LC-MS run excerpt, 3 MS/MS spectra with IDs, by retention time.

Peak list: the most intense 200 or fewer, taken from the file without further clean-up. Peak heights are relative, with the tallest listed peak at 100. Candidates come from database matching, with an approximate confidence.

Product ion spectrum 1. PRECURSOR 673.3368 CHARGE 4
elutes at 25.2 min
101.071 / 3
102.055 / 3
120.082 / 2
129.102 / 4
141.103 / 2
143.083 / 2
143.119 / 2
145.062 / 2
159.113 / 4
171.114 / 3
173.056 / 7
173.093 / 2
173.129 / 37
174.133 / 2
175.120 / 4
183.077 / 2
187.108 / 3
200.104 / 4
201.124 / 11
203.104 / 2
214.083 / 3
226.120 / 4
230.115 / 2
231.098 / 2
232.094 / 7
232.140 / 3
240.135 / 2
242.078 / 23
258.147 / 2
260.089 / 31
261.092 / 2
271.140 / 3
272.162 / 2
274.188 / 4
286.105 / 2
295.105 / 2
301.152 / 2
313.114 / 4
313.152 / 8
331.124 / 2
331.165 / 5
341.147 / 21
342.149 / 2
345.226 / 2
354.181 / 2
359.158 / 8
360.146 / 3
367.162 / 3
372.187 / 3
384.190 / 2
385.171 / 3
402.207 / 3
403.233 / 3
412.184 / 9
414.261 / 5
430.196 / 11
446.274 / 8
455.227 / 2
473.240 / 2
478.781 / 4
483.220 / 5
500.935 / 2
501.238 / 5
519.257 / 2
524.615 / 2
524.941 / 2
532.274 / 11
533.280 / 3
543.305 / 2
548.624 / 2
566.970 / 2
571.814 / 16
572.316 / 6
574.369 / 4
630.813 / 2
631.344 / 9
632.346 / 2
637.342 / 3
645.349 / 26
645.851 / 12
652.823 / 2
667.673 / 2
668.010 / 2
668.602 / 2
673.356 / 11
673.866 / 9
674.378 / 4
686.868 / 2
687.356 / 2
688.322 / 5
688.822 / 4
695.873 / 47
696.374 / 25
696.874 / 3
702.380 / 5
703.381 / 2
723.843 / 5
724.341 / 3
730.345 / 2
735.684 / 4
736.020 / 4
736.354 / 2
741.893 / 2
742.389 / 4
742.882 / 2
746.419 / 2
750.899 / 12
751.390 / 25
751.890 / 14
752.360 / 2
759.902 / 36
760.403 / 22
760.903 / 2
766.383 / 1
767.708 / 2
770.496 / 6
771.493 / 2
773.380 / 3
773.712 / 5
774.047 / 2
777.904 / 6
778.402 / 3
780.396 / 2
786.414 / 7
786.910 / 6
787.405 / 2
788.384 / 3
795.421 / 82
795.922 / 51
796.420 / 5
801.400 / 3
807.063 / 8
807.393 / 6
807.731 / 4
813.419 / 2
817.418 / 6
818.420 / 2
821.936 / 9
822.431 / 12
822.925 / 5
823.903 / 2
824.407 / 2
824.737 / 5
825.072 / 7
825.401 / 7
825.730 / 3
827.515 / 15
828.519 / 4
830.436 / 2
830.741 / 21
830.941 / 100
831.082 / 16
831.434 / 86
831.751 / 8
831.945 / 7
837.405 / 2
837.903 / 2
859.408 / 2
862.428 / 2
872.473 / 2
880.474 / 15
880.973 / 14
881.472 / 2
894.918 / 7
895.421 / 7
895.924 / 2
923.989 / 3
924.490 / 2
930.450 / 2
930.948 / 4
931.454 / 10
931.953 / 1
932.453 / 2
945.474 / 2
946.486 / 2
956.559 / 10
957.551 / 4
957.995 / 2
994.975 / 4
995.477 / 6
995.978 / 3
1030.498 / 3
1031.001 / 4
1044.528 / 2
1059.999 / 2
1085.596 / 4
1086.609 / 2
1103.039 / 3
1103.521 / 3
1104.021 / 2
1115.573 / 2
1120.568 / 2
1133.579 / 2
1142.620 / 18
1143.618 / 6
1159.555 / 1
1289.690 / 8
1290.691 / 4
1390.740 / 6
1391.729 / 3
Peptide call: SIATLSQEHERAHDAINDAVEEVR
Reliability: 99%
Peak annotations:
mz,ion
101.071,imm Q
102.055,imm E
173.129,a2
174.133,a2 iso1
175.120,y1
201.124,b2
272.162,b3
274.188,y2
403.233,y3
532.274,y4
533.280,y4 iso1
631.344,y5
632.346,y5 iso1
702.380,y6
703.381,y6 iso1
735.684,y19+++
736.020,y19+++ iso1
736.354,y19+++ iso2
773.380,y20+++
773.712,y20+++ iso1
774.047,y20+++ iso2
788.384,b14++
807.063,y21+++
807.393,y21+++ iso1
807.731,y21+++ iso2
817.418,y7
818.420,y7 iso1
823.903,b15++
824.407,b15++ iso1
830.436,b8
830.741,y22+++
831.082,y22+++ iso1
862.428,y15++
930.948,y16++
931.454,y8
932.453,y8 iso1
994.975,b18++
995.477,y17++
995.978,y17++ iso1
1030.498,b19++
1031.001,b19++ iso1
1044.528,y9
1115.573,y10
1159.555,y20++
Looks chimeric with: DGSVAAQTFGEEGPVKTLGR [z=3] - b2 173.056, y2 232.140, b3 260.089, y3 345.226, b4 359.158, b5 430.196, y4 446.274, y5 574.369, b8 730.345, y7 770.496, y8 827.515, y9 956.559, y10 1085.596, y11 1142.620, y12 1289.690, y13 1390.740

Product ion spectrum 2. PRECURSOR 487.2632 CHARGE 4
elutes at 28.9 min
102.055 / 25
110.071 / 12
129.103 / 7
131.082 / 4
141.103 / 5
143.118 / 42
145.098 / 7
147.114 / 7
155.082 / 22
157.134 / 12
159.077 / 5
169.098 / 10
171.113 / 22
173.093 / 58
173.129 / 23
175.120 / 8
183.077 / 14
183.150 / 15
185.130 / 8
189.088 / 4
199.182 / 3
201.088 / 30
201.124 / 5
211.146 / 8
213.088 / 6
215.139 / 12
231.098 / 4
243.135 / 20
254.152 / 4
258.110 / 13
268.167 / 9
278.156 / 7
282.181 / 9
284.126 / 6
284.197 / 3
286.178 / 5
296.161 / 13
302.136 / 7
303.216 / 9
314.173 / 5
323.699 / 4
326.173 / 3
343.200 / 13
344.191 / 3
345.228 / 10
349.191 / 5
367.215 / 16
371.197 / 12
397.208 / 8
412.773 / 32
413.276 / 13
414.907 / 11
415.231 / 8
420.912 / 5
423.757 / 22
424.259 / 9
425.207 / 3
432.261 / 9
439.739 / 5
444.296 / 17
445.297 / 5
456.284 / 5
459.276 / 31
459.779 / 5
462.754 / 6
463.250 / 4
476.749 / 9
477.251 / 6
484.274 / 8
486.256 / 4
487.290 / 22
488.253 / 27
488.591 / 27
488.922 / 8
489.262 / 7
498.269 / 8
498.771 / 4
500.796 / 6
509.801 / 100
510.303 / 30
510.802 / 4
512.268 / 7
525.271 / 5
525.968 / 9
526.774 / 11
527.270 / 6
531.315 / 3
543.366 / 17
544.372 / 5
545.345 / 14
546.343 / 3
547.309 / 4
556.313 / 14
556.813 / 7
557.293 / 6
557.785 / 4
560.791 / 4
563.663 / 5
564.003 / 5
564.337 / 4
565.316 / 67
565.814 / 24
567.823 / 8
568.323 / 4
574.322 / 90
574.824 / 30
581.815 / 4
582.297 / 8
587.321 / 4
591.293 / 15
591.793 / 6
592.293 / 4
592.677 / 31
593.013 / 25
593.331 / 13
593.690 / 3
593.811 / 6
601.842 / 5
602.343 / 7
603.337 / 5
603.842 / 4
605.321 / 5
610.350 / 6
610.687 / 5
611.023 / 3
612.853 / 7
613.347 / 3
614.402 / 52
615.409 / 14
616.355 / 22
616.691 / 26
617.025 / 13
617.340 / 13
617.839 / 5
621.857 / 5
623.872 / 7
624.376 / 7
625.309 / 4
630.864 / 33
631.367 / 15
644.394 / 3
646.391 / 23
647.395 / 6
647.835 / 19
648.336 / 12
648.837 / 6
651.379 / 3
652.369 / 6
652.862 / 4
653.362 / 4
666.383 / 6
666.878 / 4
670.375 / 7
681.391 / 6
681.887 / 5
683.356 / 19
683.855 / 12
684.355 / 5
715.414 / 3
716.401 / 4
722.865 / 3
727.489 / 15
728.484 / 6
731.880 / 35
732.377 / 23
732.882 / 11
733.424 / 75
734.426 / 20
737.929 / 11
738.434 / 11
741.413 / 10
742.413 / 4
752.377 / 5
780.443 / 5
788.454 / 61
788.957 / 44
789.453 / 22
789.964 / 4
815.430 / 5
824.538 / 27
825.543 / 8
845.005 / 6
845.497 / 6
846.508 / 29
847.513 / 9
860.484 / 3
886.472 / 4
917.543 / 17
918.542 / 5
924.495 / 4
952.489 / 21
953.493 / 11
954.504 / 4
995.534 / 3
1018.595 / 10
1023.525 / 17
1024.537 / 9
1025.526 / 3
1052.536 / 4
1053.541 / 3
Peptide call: AEGIIPALESSHALAHAMK
Reliability: 99%
Peak annotations:
mz,ion
102.055,imm E
110.071,imm H
129.103,y1-H2O
147.114,y1
173.093,a2
183.077,b2-H2O
201.088,b2
258.110,b3
278.156,y2
343.200,a4
349.191,y3
371.197,b4
439.739,y8++
456.284,a5
484.274,b5
526.774,y10++
557.293,y5
582.297,y11-H2O++
591.293,y11++
591.793,y11++ iso1
592.293,y11++ iso2
624.376,a7
647.835,y12++
648.336,y12++ iso1
648.837,y12++ iso2
652.369,b7
670.375,y6
683.356,y13++
683.855,y13++ iso1
684.355,y13++ iso2
731.880,y14++
732.377,y14++ iso1
732.882,y14++ iso2
741.413,y7
742.413,y7 iso1
1052.536,y10
1053.541,y10 iso1
Looks chimeric with: EALETALSTIERK [z=3] - y2 303.216, b3 314.173, y3 432.261, y4 545.345, y5 646.391, y6 733.424, y7 846.508, y8 917.543, y9 1018.595

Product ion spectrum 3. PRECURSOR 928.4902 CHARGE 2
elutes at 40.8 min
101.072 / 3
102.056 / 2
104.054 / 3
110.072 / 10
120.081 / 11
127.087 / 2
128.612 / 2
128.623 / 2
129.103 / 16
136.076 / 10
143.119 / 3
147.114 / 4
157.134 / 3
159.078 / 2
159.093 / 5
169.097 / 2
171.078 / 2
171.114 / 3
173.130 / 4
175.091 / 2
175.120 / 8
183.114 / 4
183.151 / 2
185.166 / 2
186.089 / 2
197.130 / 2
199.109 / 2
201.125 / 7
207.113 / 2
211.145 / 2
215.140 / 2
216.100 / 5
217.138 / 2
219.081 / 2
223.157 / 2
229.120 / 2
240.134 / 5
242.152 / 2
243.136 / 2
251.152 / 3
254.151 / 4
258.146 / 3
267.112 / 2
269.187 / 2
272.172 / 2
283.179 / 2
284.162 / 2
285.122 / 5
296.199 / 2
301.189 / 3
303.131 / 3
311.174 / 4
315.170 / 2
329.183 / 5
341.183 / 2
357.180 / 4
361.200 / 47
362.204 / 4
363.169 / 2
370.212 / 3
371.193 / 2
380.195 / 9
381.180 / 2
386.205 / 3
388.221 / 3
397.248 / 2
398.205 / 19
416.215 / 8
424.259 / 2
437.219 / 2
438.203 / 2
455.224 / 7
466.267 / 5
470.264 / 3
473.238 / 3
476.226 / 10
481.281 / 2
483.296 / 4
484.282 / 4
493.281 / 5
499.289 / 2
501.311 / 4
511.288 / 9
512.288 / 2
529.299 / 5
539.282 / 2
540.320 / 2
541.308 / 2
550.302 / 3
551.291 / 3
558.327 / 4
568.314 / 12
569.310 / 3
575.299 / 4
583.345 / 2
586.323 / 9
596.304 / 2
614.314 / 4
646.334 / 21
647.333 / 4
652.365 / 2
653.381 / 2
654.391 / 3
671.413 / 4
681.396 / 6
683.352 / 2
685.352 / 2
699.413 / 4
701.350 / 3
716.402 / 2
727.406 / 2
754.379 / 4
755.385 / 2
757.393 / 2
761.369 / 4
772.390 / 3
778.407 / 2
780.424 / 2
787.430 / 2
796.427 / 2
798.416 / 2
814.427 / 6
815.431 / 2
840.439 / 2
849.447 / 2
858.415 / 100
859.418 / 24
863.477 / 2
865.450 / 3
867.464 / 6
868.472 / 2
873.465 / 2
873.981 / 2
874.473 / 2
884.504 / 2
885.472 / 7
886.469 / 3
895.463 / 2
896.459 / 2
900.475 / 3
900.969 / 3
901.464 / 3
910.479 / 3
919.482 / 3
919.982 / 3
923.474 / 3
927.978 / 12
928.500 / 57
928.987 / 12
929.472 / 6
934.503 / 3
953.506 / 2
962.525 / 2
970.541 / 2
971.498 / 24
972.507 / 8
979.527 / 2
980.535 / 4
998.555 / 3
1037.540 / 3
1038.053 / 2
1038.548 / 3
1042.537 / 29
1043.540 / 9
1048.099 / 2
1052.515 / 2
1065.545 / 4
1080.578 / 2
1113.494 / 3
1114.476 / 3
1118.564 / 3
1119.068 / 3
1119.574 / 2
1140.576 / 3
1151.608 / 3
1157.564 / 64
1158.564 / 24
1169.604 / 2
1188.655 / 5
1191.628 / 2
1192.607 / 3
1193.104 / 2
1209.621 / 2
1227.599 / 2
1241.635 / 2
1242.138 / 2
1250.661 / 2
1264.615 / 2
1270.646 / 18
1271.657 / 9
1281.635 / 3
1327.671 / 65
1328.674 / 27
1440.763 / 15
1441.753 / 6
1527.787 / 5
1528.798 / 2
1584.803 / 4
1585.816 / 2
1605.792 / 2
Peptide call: LSAGSLGIDALPDAVDWR
Reliability: 99%
Peak annotations:
mz,ion
143.119,internal LG-CO
159.078,internal SA
159.093,imm W
171.114,internal LG
173.130,a2
175.120,y1
183.114,b2-H2O
183.151,internal LP-CO
201.125,b2
211.145,internal LP
216.100,internal SAG
229.120,internal ID
240.134,internal GSL-H2O
254.151,b3-H2O
258.146,internal GSL
301.189,a4
303.131,internal SAGS
311.174,b4-H2O
315.170,internal GSLG
329.183,b4
357.180,internal GIDA
361.200,y2
362.204,y2 iso1
388.221,a5
398.205,b5-H2O
416.215,b5
476.226,y3
511.288,b6-H2O
512.288,b6-H2O iso1
529.299,b6
558.327,a7
568.314,b7-H2O
575.299,y4
586.323,b7
646.334,y5
647.333,y5 iso1
671.413,a8
681.396,b8-H2O
699.413,b8
796.427,b9-H2O
814.427,b9
815.431,b9 iso1
858.415,y7
859.418,y7 iso1
867.464,b10-H2O
868.472,b10-H2O iso1
885.472,b10
886.469,b10 iso1
919.482,precursor-H2O++
919.982,precursor-H2O++ iso1
971.498,y8
972.507,y8 iso1
998.555,b11
1042.537,y9
1043.540,y9 iso1
1157.564,y10
1158.564,y10 iso1
1270.646,y11
1271.657,y11 iso1
1327.671,y12
1328.674,y12 iso1
1440.763,y13
1527.787,y14
1528.798,y14 iso1
1584.803,y15
1585.816,y15 iso1

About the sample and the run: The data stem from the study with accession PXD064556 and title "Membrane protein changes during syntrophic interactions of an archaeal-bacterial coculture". Organisms in this study: Nitratidesulfovibrio vulgaris str. Hildenborough and Methanococcus maripaludis S2. Conditions of this sample: material: whole cells; medium: CCMA medium, anaerobic, 37 °C; time: stationary phase. Peptides were generated by digestion with trypsin. Fragmentation: HCD; instrument: Orbitrap Exploris 480.